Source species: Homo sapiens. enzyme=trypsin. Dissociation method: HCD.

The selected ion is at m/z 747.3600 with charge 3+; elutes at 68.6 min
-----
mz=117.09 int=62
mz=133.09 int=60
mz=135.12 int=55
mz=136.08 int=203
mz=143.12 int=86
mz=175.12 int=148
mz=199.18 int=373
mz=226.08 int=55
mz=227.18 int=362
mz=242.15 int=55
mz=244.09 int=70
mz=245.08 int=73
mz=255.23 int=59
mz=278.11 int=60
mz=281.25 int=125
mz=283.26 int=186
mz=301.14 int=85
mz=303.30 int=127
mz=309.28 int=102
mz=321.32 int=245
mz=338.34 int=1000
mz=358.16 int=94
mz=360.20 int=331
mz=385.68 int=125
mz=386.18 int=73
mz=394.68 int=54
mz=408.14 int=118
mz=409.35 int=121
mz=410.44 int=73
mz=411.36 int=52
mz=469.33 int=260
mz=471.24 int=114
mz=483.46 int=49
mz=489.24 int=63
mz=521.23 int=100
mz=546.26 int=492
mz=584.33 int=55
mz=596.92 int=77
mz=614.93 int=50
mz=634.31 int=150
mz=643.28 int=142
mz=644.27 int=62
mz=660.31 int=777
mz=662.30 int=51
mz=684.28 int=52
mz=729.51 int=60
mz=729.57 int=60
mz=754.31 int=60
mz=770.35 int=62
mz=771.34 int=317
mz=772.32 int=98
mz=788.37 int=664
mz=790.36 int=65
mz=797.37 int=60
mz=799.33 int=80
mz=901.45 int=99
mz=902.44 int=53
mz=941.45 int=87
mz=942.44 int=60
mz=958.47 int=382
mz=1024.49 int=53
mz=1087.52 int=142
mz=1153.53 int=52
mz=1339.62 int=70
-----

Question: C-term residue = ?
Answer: R = arginine.

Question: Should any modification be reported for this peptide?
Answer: No.

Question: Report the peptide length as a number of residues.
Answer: It has 19 residues.

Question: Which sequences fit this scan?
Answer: LLIDEYYNEEGLQNGEGQR (90%)

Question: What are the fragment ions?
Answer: 136.08 [imm. Y] | 175.12 [y1] | 199.18 [a2] | 226.08 [NE-H2O internal] | 227.18 [b2] | 242.15 [LQ internal] | 244.09 [NE internal] | 245.08 [DE internal] | 278.11 [YN internal] | 358.16 [IDE internal] | 360.20 [y3] | 385.68 [y7-H2O 2+] | 386.18 [y7-NH3 2+] | 394.68 [y7 2+] | 408.14 [DEY internal] | 471.24 [LIDE internal] | 489.24 [y4] | 521.23 [IDEY internal] | 546.26 [y5] | 584.33 [b5] | 643.28 [y6-NH3] | 660.31 [y6] | 770.35 [y7-H2O] | 771.34 [y7-NH3] | 788.37 [y7] | 901.45 [y8] | 941.45 [y9-NH3] | 958.47 [y9] | 1024.49 [b8] | 1087.52 [y10] | 1153.53 [b9] | 1339.62 [b11]

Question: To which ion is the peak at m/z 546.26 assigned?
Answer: m/z 546.26 is identified as y5, representing the last 5 residues (GEGQR), charge 1+.

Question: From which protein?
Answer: Protein 4.2 (EPB42, P16452), residues 302 to 320.